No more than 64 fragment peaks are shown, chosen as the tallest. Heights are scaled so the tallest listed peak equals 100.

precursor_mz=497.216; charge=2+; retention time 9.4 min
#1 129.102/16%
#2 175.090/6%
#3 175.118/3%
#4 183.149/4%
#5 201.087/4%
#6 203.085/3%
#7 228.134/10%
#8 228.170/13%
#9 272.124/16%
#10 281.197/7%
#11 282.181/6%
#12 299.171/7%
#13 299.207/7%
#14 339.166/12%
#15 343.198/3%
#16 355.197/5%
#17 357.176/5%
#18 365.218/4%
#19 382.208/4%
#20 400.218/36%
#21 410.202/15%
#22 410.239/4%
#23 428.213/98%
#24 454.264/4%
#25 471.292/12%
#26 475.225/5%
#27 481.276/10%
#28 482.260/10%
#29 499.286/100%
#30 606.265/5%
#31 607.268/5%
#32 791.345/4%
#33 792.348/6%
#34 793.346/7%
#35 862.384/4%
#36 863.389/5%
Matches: {"MAGQMGNER": "90%"}
Share of listed intensity explained: 7% | Bond coverage: 5 of 8 | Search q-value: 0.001 | Protein match: Large ribosomal subunit protein uL3 (rplC, P60440) | Residues: 161-169 | Species: Escherichia coli
Matched peaks:
  175.118 y1
  475.225 y4
  606.265 y5
  791.345 y7
  862.384 y8
  203.085 b2
  175.090 a2

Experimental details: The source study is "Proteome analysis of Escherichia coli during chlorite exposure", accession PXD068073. Sample source (organism): Escherichia coli. The digest was prepared with trypsin. The measurements were made on Orbitrap Astral.